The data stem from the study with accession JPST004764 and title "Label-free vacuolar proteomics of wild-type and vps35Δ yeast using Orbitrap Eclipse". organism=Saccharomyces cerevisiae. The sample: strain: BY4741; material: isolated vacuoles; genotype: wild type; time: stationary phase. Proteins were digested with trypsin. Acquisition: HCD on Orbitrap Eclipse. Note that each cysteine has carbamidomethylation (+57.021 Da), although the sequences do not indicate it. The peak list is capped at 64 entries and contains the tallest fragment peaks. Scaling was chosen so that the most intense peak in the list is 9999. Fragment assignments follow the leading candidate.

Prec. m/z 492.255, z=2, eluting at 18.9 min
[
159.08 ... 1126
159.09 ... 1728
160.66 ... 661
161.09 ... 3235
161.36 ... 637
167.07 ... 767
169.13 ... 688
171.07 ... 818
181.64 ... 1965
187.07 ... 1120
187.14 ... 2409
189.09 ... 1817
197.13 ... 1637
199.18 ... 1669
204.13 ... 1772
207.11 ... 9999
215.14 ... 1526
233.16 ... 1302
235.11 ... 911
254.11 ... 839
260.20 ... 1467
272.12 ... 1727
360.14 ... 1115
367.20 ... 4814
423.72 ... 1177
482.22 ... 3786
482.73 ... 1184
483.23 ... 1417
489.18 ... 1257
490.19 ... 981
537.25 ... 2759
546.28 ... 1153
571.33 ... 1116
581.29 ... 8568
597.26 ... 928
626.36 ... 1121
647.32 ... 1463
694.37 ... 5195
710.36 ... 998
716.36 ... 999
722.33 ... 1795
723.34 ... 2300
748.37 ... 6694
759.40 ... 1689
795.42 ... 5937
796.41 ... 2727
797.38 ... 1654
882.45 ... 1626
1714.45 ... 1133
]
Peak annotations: 161.09 = a2 | 171.07 = b2-H2O | 189.09 = b2 | 204.13 = y2 | 272.12 = b3-H2O | 367.20 = y3 | 482.22 = y4 | 581.29 = y5 | 694.37 = y6 | 795.42 = y7 | 882.45 = y8
Ranked matches:
  TSTLVDYGK, 0.99
Formula: C43H70N10O16; Matched intensity: 37%; Backbone bonds with an ion: 7 of 8; Protein match: Saccharopine dehydrogenase [NADP(+), L-glutamate-forming] (LYS9, P38999); Species: Saccharomyces cerevisiae; Order not fixed by the main ion series: G8-K9